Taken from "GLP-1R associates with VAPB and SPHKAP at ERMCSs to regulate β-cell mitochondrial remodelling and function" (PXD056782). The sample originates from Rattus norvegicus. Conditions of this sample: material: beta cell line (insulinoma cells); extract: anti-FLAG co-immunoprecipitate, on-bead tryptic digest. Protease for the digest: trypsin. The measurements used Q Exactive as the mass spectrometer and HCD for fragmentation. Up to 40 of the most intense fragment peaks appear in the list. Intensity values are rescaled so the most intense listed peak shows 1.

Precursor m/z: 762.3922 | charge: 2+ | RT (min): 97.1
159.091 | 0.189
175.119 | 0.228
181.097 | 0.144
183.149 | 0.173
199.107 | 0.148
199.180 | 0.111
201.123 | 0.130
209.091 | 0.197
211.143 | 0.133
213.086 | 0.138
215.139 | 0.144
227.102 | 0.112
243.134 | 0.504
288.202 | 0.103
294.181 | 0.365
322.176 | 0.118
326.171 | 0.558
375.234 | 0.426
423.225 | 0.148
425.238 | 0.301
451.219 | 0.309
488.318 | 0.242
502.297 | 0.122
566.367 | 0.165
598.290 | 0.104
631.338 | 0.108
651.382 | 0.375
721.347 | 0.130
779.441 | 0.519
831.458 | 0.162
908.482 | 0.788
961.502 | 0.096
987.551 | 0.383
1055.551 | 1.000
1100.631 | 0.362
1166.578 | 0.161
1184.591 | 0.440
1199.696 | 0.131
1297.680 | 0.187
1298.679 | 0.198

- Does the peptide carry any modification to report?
  No, none to report.

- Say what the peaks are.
  y8+ (1055.55), y7+ (908.48), y6+ (779.44), int(LE) (243.13), y9+ (1184.59), y3+ (375.23), y5+ (651.38), b4-H2O+ (451.22), y4+ (488.32), y1+ (175.12), y10+ isotope (1298.68), b2-H2O+ (209.09), y10+ (1297.68), int(PL-CO) (183.15), y9-H2O+ (1166.58), a2+ (199.11), int(LE-CO) (215.14), int(PL) (211.14), int(LS) (201.12), b3-H2O+ (322.18), b2+ (227.10), b5-H2O+ (598.29), y2+ (288.20)

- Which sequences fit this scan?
  - EPLEFEQYLSLR (99%)

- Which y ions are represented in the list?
  y1, y2, y3, y4, y5, y6, y7, y8, y9 and y10.

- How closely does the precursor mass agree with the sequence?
  Theory gives m/z 762.3907; the error is then +2.0 ppm.